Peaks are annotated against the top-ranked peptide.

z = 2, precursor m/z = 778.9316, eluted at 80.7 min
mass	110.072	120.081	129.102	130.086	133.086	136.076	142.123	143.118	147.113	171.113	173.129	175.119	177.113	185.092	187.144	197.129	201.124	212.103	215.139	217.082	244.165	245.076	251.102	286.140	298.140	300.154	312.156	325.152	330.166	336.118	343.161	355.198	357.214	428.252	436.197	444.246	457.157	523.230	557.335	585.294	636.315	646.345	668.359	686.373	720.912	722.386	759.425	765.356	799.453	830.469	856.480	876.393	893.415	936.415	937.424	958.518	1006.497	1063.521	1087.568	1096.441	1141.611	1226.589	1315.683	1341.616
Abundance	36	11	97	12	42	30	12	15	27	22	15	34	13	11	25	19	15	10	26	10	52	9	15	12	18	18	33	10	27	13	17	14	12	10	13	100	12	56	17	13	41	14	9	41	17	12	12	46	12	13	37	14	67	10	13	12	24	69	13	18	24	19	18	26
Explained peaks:
147.113 → y1 +K
244.165 → y2 +P
646.345 → y6
759.425 → y7 +I
830.469 → y8 +A
958.518 → y9 +Q
1087.568 → y10 +E
1315.683 → y12 +DL
722.386 → y13^2+ +K
357.214 → b3 +IKD
129.102 → y1-H2O
130.086 → y1-NH3
355.198 → y3-H2O
Likeliest peptide: IKDLEQAISSVEPK (fairly confident)
Mods: none
Chemical formula: C68H117N17O24
Precursor error: +1.9 ppm
Intensity explained: 20%
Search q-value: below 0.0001
Source protein: Envoplakin (Evpl, Q9D952)
Protein positions: 1121-1134
Precursor neutral mass: 1555.849 Da
Residues the ladder does not order: S9-E12
Apparently also in the isolation window: LTDYGLQEISTC(cam)R (2+), giving y1 175.119, b2 215.139, b3 330.166, y3 436.197, y4 523.230, y5 636.315, y6 765.356, y7 893.415, y8 1006.497, y9 1063.521, y10 1226.589, y11 1341.616

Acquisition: The analysed material came from Mus musculus. Sample conditions: genotype: wild type. The sample was digested using trypsin. Fragment ions were generated by HCD.